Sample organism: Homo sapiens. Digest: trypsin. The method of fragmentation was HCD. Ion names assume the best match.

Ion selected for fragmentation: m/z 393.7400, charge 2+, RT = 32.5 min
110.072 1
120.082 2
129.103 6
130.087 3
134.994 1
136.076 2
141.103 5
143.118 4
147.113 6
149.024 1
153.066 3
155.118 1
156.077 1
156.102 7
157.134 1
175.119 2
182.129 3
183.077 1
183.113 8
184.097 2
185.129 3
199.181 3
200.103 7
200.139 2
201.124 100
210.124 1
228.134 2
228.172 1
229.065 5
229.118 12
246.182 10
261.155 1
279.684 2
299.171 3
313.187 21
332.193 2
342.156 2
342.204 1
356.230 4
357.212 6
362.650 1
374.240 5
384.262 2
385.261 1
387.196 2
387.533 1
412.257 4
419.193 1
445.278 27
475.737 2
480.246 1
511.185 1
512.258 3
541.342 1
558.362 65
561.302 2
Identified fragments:
y(1)-18 129.103
y(1)-17 130.087
y(1) 147.113
internal-LA-28 157.134
internal-LA 185.129
internal-AQ 200.103
internal-QV-28 200.139
a(2) 201.124
internal-QV 228.134
y(2)-18 228.172
b(2) 229.118
y(2) 246.182
y(5)^2 279.684
internal-AQV 299.171
internal-LAQ 313.187
b(3) 342.204
y(3)-18 356.230
y(3)-17 357.212
y(3) 374.240
internal-LAQV 412.257
y(4) 445.278
y(5) 558.362
Interpretation: DILAQVK
Certainty: high, 98%
Other candidates: none
Modifications: none | Chemical formula: C35H63N9O11 | Calculated monoisotopic mass: 785.4647 Da | Bonds covered: 5 of 6 | Residues the ladder does not order: D1-I2